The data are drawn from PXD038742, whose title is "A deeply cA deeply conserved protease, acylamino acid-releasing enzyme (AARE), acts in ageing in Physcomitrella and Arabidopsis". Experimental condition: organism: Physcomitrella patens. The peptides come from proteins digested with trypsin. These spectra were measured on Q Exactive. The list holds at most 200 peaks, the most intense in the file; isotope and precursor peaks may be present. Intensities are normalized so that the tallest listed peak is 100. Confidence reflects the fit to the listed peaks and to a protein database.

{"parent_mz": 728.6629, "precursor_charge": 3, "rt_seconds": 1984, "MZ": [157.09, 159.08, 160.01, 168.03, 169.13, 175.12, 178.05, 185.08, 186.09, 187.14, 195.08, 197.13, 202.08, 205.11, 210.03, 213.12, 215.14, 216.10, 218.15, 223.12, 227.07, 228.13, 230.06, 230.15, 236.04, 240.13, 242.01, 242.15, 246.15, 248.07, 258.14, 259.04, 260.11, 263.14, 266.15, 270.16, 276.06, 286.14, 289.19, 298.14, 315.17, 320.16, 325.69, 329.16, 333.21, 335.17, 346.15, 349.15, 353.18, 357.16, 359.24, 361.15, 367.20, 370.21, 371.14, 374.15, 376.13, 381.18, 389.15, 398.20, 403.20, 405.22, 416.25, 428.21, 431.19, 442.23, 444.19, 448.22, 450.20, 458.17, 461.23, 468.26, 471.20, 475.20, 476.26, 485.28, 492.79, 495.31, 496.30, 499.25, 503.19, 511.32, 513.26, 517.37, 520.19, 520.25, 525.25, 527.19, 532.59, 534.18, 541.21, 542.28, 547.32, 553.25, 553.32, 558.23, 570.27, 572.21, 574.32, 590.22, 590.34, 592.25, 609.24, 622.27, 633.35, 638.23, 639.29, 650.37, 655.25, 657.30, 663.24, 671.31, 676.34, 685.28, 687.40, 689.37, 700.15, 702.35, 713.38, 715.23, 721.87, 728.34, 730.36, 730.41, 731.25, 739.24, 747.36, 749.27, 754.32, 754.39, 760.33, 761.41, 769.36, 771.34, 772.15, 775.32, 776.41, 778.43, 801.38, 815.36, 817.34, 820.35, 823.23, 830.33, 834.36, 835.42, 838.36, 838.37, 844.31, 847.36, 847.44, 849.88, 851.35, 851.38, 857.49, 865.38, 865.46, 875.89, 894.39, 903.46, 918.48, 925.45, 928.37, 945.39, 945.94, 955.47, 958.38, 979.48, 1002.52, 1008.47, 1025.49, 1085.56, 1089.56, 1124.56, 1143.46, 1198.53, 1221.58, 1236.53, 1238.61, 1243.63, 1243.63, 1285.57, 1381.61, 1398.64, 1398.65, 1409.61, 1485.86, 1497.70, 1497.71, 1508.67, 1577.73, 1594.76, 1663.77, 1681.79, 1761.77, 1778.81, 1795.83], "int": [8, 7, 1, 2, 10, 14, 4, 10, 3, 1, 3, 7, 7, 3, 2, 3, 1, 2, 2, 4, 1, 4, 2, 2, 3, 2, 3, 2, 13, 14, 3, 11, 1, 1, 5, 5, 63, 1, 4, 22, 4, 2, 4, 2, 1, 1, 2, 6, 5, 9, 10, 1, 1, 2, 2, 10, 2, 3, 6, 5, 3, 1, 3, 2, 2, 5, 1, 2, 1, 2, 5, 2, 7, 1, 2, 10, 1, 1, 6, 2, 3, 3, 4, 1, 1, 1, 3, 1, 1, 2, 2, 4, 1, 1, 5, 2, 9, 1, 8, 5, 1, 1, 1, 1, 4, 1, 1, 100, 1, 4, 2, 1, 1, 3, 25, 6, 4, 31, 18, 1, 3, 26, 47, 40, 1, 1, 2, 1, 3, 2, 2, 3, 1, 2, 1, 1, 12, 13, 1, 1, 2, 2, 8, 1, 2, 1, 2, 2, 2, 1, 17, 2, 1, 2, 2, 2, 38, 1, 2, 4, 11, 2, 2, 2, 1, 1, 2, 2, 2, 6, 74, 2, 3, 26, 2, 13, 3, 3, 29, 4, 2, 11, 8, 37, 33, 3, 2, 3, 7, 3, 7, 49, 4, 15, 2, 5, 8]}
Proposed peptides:
- DC(cam)INSPVC(cam)NVC(cam)SQPGHIAR: very high
PTMs: carbamidomethylation on C2, carbamidomethylation on C8 and carbamidomethylation on C11; Theoretical neutral mass: 2182.9670 Da; Cleavages seen: 17 of 18; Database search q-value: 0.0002; Source protein: CCHC-type domain-containing protein (LOC112289768, A0A2K1JQB7); Neutral mass: 2182.967 Da
Fragment annotation: 175.12 is y(1); 246.15 is y(2); 359.24 is y(3); 496.30 is y(4); 553.32 is y(5); 650.37 is y(6); 325.69 is y(6)++; 778.43 is y(7); 865.46 is y(8); 1025.49 is y(9); 1124.56 is y(10); 1238.61 is y(11); 1398.64 is y(12); 1497.70 is y(13); 1594.76 is y(14); 1681.79 is y(15); 1795.83 is y(16); 276.06 is b(2); 389.15 is b(3); 503.19 is b(4); 590.22 is b(5); 633.35 is y(6)-NH3; 761.41 is y(7)-NH3; 1008.47 is y(9)-NH3; 1221.58 is y(11)-NH3; 1381.61 is y(12)-NH3; 1577.73 is y(14)-NH3; 1663.77 is y(15)-H2O; 1778.81 is y(16)-NH3; 371.14 is b(3)-H2O; 572.21 is b(5)-H2O; 928.37 is b(8)-H2O; 248.07 is a(2); 361.15 is a(3); 475.20 is a(4); 169.13 is int PV-CO; 197.13 is int PV; 202.08 is int NS; 216.10 is int SQ; 228.13 is int IN; 260.11 is int VC(cam); 315.17 is int INS; 357.16 is int PVC(cam); 374.15 is int VC(cam)N; 376.13 is int C(cam)SQ; 398.20 is int NSPV; 405.22 is int PGHI; 444.19 is int SPVC(cam); 471.20 is int PVC(cam)N; 476.26 is int PGHIA; 534.18 is int C(cam)NVC(cam); 570.27 is int PVC(cam)NV